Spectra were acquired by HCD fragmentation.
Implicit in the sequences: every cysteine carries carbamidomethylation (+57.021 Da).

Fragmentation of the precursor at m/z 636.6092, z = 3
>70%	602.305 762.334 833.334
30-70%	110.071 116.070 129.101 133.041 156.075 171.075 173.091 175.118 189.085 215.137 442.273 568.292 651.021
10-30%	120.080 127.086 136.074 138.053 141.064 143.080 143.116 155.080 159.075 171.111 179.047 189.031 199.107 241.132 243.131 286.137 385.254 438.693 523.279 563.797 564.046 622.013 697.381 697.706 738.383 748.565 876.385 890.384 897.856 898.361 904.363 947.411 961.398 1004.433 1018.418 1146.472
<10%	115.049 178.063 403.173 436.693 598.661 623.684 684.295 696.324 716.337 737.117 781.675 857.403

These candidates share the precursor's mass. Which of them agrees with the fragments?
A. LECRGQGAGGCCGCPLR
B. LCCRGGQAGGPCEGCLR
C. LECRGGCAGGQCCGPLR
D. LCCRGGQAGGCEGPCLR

It's C: LECRGGCAGGQCCGPLR. Looking at matched b and y ions, we get 8 for A, 2 for B, 15 for C and 3 for D.

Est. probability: 99%
Labelled peaks: 762.334 is y6 | 833.334 is b7 | 602.305 is y5 | 442.273 is y4 | 175.118 is y1 | 215.137 is a2 | 133.041 is immonium C(cam) | 1004.433 is y9 | 1018.418 is b10 | 890.384 is y7 | 385.254 is y3 | 961.398 is b9 | 1146.472 is b11 | 947.411 is y8 | 898.361 is y16++ 13C | 243.131 is b2 | 904.363 is b8 | 897.856 is y16++